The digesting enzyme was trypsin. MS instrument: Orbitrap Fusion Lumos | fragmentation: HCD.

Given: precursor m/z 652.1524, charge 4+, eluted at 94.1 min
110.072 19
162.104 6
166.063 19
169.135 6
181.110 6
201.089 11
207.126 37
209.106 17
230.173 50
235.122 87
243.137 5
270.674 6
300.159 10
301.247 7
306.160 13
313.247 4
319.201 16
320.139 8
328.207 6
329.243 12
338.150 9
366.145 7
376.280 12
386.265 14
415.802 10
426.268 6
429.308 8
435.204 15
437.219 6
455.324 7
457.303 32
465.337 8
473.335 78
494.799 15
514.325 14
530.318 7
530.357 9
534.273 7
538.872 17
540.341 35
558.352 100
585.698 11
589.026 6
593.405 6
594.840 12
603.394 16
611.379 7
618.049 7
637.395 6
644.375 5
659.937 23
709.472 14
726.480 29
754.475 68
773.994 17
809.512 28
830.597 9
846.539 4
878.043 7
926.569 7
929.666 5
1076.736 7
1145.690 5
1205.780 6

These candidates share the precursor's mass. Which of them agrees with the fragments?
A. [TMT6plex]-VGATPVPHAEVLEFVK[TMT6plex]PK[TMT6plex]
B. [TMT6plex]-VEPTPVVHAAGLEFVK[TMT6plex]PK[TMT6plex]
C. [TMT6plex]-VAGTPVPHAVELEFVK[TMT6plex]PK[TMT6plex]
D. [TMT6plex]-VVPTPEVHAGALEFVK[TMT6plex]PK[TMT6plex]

The answer is A. Matched fragment ions of the b and y series: 27 for A, 13 for B, 24 for C and 13 for D.

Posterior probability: 0.99
Fragment matches: imm H at 110.072, internal HA-CO at 181.110, internal AE at 201.089, internal PH-CO at 207.126, internal HA at 209.106, cleaved tag at 230.173, internal PH at 235.122, internal LE at 243.137, internal AEV at 300.159, a1 at 301.247, internal PHA at 306.160, internal HAE-H2O at 320.139, b1 at 329.243, internal HAE at 338.150, y1 at 376.280, b2 at 386.265, y3++ at 415.802, a3 at 429.308, internal PHAE at 435.204, internal HAEV at 437.219, y2-H2O at 455.324, b3 at 457.303, y4++ at 465.337, y2 at 473.335, b8++ at 494.799, b9++ at 530.318, y5-NH3++ at 530.357, internal PHAEV at 534.273, y5++ at 538.872, b4-H2O at 540.341, b4 at 558.352, y11+++ at 585.698, b10++ at 594.840, y6++ at 603.394, y12+++ at 618.049, b5-H2O at 637.395, b11++ at 644.375, y7++ at 659.937, y8++ at 709.472, a6 at 726.480, b6 at 754.475, y9++ at 773.994, y10++ at 809.512, y3 at 830.597, y11++ at 878.043, y12++ at 926.569, y4 at 929.666, y5 at 1076.736, y6 at 1205.780